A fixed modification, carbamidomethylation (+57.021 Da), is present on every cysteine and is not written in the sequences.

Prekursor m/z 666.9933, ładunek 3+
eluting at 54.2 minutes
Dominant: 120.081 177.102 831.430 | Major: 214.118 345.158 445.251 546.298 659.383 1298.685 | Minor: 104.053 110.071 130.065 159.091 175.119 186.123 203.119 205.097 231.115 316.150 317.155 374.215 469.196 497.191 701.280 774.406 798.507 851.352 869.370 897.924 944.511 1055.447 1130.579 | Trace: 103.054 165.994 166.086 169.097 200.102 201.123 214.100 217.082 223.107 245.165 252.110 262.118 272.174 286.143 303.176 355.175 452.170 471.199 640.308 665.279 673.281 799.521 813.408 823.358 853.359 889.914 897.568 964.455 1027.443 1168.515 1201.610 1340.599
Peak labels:
ion	m/z
y1 +R	175.119
y2 +Q	303.176
y3 +A	374.215
y4 +A	445.251
y5 +T	546.298
y6 +L	659.383
y7 +D	774.406
y8 +G	831.430
y9 +I	944.511
y10 +W	1130.579
y12 +PA	1298.685
y17²⁺	897.924
b2 +GF	205.097
b3 +G	262.118
b7	701.280
b9 +PA	869.370
b10 +W	1055.447
b11 +I	1168.515
b13 +GD	1340.599
y8-H2O	813.408
b9-H2O	851.352
a2	177.102
a7	673.281
PA internal	169.097
AQ internal	200.102
NH internal	252.110
PAW internal	355.175
PAWIGD internal	640.308
M immonium	104.053
H immonium	110.071
F immonium	120.081
W immonium	159.091
Suggested sequence: GFGGMNHPAWIGDLTAAQR
Confidence: almost certain
Molecular formula: C88H131N27O25S
Share of listed intensity explained: 74%
Bonds covered: 13 of 18
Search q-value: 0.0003
Organism: Bacillus amyloliquefaciens
Order not fixed by the main ion series: G1-F2, G4-H7, P8-A9

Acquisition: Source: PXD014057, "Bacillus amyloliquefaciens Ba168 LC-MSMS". The sample originates from Bacillus amyloliquefaciens. Shotgun proteomic profiling of the secreted proteins of the biocontrol strain Bacillus amyloliquefaciens Ba168 to identify antimicrobial proteins active against apple blue mold (Penicillium expansum). A single culture supernatant protein sample was analysed; no comparative groups. Conditions of this sample: strain: Ba168 (CGMCC 6462); material: culture supernatant proteins; medium: inorganic nitrogen medium (glucose, ammonium sulfate); time: 72 h; extract: ammonium sulfate precipitate, tryptic digest. Digestion protease: trypsin. MS instrument: Q Exactive.